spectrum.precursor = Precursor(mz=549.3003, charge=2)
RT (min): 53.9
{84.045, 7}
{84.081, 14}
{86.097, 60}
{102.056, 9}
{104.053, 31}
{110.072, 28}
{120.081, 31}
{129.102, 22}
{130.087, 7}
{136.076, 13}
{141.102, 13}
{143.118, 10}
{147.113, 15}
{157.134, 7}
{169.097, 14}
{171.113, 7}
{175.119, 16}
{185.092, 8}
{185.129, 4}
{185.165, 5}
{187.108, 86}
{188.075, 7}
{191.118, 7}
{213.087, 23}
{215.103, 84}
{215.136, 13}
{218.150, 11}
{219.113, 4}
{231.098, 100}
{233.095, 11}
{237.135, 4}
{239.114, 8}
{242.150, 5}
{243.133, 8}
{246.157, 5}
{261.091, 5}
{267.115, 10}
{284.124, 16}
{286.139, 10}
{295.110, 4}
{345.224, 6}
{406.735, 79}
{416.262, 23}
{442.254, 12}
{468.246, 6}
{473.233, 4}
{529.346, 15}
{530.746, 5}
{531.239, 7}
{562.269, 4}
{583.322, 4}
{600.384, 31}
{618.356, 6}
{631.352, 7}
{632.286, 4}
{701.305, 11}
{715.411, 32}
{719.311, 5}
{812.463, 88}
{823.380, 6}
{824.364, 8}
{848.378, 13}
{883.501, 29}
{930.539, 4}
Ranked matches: {"DVAPDALAVAR": 0.99}
Theoretical neutral mass: 1096.5877 Da | Mass error: -1.5 ppm | Explained intensity: 60% | Protein: Bifunctional protein GlmU (glmU, A0ABX6ELW7) | Position in protein: 418-428 | Observed mass: 1096.586 Da
Fragment ions:
Imm-L/I	86.097
internal AP-CO	141.102
internal VA-CO	143.118
internal AL-CO	157.134
internal AP	169.097
internal VA	171.113
y(1)	175.119
internal PD-CO	185.092
internal AL	185.129
a(2)	187.108
internal PD	213.087
b(2)	215.103
internal AVA	242.150
y(2)	246.157
internal APD	284.124
b(3)	286.139
y(3)	345.224
y(8)^2	406.735
y(4)	416.262
y(9)^2	442.254
internal PDALA	468.246
y(5)	529.346
y(6)	600.384
y(7)	715.411
y(8)	812.463
y(9)	883.501

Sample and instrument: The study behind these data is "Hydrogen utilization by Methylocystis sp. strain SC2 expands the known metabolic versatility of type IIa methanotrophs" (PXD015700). The specimen is from Methylocystis hydrogenophila. Experimental condition: strain: SC2; material: cells. Proteolytic enzyme: trypsin. Data were collected on Q Exactive.